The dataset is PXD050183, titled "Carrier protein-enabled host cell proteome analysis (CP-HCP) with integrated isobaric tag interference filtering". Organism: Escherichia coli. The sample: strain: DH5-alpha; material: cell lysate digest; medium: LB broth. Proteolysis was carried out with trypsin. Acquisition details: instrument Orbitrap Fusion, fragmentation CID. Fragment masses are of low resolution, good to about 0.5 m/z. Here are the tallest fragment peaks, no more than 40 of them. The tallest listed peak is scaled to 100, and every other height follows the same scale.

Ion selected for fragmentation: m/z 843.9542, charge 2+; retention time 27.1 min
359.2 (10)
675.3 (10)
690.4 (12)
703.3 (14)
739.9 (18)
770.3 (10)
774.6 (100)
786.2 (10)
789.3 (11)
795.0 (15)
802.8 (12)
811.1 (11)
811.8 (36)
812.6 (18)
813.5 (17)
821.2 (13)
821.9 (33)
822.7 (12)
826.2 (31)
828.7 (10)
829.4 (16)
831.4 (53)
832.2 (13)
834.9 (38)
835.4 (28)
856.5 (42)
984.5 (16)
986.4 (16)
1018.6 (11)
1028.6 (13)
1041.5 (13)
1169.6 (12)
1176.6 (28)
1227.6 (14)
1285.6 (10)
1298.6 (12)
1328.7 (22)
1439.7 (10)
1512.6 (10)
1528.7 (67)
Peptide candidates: {"[TMT6plex]-ETGWQPIQETIR": "very strong"}
Modifications: a TMT 6/10/11-plex tag on the N-terminus
Precursor error: -0.1 ppm
Bonds covered: 8 of 11
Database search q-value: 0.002
Neutral mass: 1685.894 Da
Cleavage: one end was not made by the enzyme
Identified fragments: 856.5 -> y7; 984.5 -> y8; 1227.6 -> y10; 1328.7 -> y11; 359.2 -> b1; 703.3 -> b4; 831.4 -> b5; 1041.5 -> b7; 1169.6 -> b8; 1298.6 -> b9; 1512.6 -> b11; 675.3 -> a4; 834.9 -> precursor-H2O^2+